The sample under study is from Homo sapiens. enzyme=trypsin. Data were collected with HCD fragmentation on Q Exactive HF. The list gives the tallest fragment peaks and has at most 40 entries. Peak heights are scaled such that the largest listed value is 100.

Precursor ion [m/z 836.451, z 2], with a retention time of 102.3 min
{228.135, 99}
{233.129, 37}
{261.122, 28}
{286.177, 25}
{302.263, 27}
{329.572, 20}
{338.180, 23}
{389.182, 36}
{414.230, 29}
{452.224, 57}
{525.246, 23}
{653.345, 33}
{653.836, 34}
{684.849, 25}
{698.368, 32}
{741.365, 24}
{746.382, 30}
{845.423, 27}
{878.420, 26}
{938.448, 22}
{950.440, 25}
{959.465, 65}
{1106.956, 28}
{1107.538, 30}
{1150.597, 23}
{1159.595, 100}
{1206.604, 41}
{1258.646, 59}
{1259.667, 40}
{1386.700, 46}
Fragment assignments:
- y2, 338.180
- y3, 452.224
- y5, 698.368
- y6, 845.423
- y7, 959.465
- y8, 1159.595
- y9, 1258.646
- y10, 1386.700
- b3, 286.177
- b4, 414.230
Ranking: {"SVVQVK[Lactyl]NFFVNYR": "leaning"}
Precursor neutral mass: 1670.887 Da